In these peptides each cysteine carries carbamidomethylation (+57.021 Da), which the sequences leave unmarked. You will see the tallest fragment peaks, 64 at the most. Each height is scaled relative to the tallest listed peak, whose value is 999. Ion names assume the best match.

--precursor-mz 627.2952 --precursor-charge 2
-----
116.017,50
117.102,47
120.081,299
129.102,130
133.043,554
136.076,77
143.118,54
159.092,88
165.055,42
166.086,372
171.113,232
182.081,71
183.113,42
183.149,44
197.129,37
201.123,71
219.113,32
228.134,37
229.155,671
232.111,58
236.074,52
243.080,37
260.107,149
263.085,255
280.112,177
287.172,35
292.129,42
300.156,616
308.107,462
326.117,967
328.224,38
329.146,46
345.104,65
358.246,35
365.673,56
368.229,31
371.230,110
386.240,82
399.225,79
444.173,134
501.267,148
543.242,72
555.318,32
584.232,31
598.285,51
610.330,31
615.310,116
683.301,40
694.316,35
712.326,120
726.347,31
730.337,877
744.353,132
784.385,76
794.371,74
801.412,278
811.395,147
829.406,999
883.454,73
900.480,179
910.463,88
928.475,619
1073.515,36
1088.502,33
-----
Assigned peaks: 166.09: y1 +F | 326.12: y2 +C | 287.17: b3 +KGT | 386.24: b4 +V | 501.27: b5 +D | 615.31: b6 +N | 730.34: b7 +D | 365.67: b7++ | 829.41: b8 +V | 928.48: b9 +V | 1088.50: b10 +C | 308.11: y2-H2O | 368.23: b4-H2O | 598.29: b6-NH3 | 712.33: b7-H2O | 811.40: b8-H2O | 910.46: b9-H2O | 358.25: a4 | 801.41: a8 | 900.48: a9 | 183.11: int TV-H2O | 201.12: int TV | 232.11: int VC-CO | 260.11: int VC | 329.15: int VDN | 345.10: int DND | 444.17: int VDND | 120.08: Imm-F | 133.04: Imm-C(cam)
Assignment: KGTVDNDVVCF
Match probability: 99%
Modified residues: only the fixed ones
Intensity explained: 66%
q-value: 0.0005
Protein's organism: Caenorhabditis elegans
Observed mass: 1252.576 Da
Order not fixed by the main ion series: K1-T3

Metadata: The specimen is from Caenorhabditis elegans. Conditions of this sample: strain: syp-4::ha(ie29); gfp::cosa-1(meIs8); genotype: HA-tagged SYP-4, GFP-tagged COSA-1; material: meiotic nuclei from germline; time: young adult (48 hours after L1); medium: peptone-enriched nematode growth medium with E. coli OP50; treatment: bait: anti-HA antibody (SYP-4::HA); extract: anti-HA immunoprecipitation, in-gel digestion. Digested with chymotrypsin.